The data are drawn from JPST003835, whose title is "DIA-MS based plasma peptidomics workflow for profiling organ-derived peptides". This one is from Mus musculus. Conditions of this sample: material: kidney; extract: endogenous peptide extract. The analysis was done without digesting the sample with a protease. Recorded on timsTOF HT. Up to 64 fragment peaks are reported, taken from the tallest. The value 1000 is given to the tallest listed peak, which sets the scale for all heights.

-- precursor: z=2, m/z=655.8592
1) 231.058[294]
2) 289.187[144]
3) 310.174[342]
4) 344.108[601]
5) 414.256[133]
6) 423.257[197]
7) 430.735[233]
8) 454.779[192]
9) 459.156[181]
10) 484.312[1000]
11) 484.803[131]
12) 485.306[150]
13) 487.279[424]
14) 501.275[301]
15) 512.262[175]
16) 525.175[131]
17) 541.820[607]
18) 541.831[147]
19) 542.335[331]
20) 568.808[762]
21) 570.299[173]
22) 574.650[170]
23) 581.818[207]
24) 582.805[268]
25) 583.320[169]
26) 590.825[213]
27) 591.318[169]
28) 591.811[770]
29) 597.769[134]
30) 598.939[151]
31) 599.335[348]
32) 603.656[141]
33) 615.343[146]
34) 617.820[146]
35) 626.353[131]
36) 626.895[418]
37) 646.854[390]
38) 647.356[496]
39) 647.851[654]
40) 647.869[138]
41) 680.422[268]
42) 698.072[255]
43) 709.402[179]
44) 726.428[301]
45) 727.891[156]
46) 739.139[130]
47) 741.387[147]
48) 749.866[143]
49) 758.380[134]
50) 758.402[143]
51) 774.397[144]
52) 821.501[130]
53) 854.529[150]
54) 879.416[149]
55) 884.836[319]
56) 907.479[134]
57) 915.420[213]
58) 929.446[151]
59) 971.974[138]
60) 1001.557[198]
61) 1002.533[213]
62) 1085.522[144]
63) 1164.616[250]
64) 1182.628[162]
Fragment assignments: 310.174 (y2); 344.108 (b3); 423.257 (y3); 484.312 (y7(2+)); 501.275 (b8(2+)); 541.820 (y8(2+)); 582.805 (b9(2+)); 590.825 (y9-17(2+)); 599.335 (y9(2+)); 646.854 (parent-18(2+)); 647.356 (parent-17(2+)); 709.402 (y5-17); 726.428 (y5); 741.387 (b6); 854.529 (y6); 1001.557 (b8); 1164.616 (b9)
Possible sequences:
* [Acetyl]-ADDLKRFLYK (0.99)
Modified residues: acetylation on the N-terminus | Formula: C61H95N15O17 | Intensity explained: 37% | Bond coverage: 9 of 9 | Species: Mus musculus | Stretches of unproven order: none